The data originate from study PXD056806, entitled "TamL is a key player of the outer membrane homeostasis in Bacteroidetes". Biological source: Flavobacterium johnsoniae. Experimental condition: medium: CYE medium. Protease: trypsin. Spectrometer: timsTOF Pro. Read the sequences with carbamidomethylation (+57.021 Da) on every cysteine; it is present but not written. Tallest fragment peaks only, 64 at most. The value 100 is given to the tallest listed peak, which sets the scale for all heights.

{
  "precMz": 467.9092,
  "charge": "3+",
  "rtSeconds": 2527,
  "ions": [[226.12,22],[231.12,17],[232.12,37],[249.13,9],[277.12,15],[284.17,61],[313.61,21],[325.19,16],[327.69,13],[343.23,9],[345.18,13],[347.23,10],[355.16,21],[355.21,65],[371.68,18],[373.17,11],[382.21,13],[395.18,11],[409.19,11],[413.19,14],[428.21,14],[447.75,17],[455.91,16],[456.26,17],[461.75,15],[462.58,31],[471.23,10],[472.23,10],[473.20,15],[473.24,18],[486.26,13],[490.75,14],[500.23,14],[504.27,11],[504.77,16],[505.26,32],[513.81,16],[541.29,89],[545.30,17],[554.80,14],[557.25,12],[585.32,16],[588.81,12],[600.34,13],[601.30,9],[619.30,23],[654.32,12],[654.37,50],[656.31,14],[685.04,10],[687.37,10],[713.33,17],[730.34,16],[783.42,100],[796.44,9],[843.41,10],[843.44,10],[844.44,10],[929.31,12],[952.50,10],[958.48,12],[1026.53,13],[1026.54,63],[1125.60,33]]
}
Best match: EFVDKELWAHK
How sure: 0.99
Also possible: -
Modified residues: none; Chemical formula: C66H96N16O18; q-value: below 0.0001; Measured neutral mass: 1400.706 Da; Residues whose order the peaks leave open: E1-F2, H10-K11
Ions assigned:
- 249.13: a2
- 277.12: b2
- 284.17: y2
- 327.69: y5^2
- 355.21: y3
- 395.18: internal WAH
- 447.75: y7-NH3^2
- 456.26: y7^2
- 473.20: b4-H2O
- 486.26: internal DKEL
- 504.77: y8-H2O^2
- 505.26: y8-NH3^2
- 541.29: y4
- 554.80: y9-NH3^2
- 601.30: b5-H2O
- 619.30: b5
- 654.37: y5
- 730.34: b6-H2O
- 783.42: y6
- 843.41: b7-H2O
- 1026.54: y8
- 1125.60: y9